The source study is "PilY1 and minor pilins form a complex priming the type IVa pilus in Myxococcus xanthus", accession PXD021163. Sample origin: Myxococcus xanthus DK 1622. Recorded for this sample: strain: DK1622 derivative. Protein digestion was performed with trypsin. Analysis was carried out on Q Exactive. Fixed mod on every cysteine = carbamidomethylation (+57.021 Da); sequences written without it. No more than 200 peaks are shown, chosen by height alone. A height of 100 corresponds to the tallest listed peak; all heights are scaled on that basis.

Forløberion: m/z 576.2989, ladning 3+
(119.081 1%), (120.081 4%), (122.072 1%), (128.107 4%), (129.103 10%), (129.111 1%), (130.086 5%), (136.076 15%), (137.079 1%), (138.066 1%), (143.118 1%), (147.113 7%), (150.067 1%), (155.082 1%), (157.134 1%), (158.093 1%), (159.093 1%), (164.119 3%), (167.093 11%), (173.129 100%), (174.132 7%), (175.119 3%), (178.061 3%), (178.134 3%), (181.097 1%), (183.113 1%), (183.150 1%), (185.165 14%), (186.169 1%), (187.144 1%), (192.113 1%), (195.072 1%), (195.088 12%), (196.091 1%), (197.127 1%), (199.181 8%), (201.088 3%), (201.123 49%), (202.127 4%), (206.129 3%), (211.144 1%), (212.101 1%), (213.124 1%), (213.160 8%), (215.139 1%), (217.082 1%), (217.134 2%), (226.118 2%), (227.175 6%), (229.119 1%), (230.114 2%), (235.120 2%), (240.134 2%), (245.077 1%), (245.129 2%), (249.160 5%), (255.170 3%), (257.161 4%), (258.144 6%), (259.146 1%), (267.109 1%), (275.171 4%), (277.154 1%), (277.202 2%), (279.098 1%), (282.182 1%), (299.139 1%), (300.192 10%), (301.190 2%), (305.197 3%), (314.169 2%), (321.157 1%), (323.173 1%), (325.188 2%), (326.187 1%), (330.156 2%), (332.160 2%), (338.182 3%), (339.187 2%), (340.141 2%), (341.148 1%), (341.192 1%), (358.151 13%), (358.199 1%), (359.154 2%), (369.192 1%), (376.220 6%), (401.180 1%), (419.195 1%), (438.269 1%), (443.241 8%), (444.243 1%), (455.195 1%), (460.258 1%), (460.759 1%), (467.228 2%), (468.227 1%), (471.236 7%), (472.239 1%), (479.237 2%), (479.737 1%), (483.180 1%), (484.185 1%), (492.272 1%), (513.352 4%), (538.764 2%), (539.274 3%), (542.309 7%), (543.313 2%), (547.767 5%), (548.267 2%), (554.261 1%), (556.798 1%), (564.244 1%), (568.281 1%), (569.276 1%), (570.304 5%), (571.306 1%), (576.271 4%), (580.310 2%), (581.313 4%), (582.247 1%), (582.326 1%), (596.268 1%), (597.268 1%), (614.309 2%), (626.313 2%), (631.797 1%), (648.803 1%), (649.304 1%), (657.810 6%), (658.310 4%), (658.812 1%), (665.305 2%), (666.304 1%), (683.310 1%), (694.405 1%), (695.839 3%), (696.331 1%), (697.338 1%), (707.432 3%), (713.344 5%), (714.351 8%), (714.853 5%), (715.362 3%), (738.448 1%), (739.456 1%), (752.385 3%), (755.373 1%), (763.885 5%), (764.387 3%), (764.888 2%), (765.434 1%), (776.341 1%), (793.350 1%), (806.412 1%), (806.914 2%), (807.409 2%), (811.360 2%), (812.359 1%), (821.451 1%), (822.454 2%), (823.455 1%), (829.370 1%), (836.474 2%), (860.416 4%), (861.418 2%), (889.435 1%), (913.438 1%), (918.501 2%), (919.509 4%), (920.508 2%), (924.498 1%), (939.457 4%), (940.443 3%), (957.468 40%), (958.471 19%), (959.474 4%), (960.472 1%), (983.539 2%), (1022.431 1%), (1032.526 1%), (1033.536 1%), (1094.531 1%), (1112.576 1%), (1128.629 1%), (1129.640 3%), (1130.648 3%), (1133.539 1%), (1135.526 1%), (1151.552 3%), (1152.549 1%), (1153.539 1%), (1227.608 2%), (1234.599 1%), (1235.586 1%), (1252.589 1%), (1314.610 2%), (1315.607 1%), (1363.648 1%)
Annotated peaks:
a2: 173.129
b2: 201.123
y8: 957.468
y8 13C: 958.471
immonium Y: 136.076
internal LV-CO: 185.165
internal YGH: 358.151
internal GH: 195.088
internal GH-CO: 167.093
y1-H2O: 129.103
b3: 300.192
y12++: 714.351
internal LV: 213.160
a2 13C: 174.132
y1: 147.113
internal LYGH: 471.236
y2-NH3: 258.144
y3: 376.220
y11++: 657.810
internal LY-CO: 249.160
y12++ 13C: 714.853
y6: 713.344
y9++: 547.767
y1-NH3: 130.086
y13++: 763.885
b2 13C: 202.127
y8 13C2: 959.474
y2-H2O: 257.161
y11++ 13C: 658.310
y7: 860.416
y8-H2O: 939.457
y2: 275.171
immonium F: 120.081
y13++ 13C: 764.387
y10: 1151.552
y8-NH3: 940.443
y12++ 13C2: 715.362
y9-H2O++: 538.764
internal HP: 235.120
y5: 626.313
y11: 1314.610
y9++ 13C: 548.267
internal PF-CO: 217.134
internal YGH 13C: 359.154
internal TQ: 230.114
y7 13C: 861.418
y13++ 13C2: 764.888
y8++: 479.237
internal PF: 245.129
internal PFS: 332.160
internal LY: 277.154
y10-H2O: 1133.539
y9: 1094.531
y10 13C: 1152.549
y8++ 13C: 479.737
y11++ 13C2: 658.812
internal PFSS: 419.195
internal LYGH 13C: 472.239
y8 13C3: 960.472
internal LV-CO 13C: 186.169
immonium Y 13C: 137.079
y11 13C: 1315.607
b3-H2O: 282.182
internal GH 13C: 196.091
y13-NH3++: 755.373
y11-H2O++ 13C: 649.304
internal TQ-H2O: 212.101
b2-H2O: 183.113
y11-H2O++: 648.803
y2-NH3 13C: 259.146
Possible sequences:
1. SLVLYGHPFSSYTQK: 0.99
Formula: C81H119N19O23
Calculated monoisotopic mass: 1725.8726 Da
Error: +1.3 ppm
Explained intensity: 70%
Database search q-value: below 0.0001
Protein's organism: Myxococcus xanthus
Precursor neutral mass: 1725.875 Da